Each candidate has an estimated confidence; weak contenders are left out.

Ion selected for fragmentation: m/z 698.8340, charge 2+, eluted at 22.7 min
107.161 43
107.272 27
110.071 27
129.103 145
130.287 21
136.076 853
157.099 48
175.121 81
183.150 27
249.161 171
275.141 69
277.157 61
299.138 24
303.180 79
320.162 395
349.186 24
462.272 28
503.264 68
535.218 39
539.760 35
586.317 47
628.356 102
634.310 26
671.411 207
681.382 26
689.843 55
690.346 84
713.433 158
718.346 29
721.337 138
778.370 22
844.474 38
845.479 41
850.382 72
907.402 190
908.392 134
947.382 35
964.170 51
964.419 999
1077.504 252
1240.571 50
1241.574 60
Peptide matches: {"GVYLGGESMAEGAR": "confident, 99%"}
Mods: none
Calculated monoisotopic mass: 1395.6453 Da
Mass error: +5.9 ppm
Share of listed intensity explained: 73%
Bond coverage: 10 of 13
From protein: Acetyltransferase (SAMN02745219_01243, A0A1M6ELP2)
Residues: 381-394
Peptide ends: one end was not made by the enzyme
Stretches of unproven order: G1-V2, A10-E11, G12-A13
Explained peaks: a2 = 129.103; immonium Y = 136.076; b2 = 157.099; y1 = 175.121; internal-YL-CO = 249.161; internal-YL = 277.157; y3 = 303.180; b3 = 320.162; y5 = 503.264; y6 = 634.310; y7 = 721.337; y8 = 850.382; y9 = 907.402; y10 = 964.419; y11 = 1077.504; y12 = 1240.571; y12 isotope = 1241.574

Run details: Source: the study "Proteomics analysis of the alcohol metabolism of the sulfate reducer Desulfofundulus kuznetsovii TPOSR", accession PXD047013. Organism of origin: Desulfofundulus sp. TPOSR. Sample details: strain: TPOSR (DSM 110707); genome: GCF_011393055.1; material: cells; treatment: lactate (20 mM) as electron donor; time: mid-exponential phase. Enzyme used for proteolysis: trypsin. Instrument used: Orbitrap Exploris 480. Fragmentation used: HCD.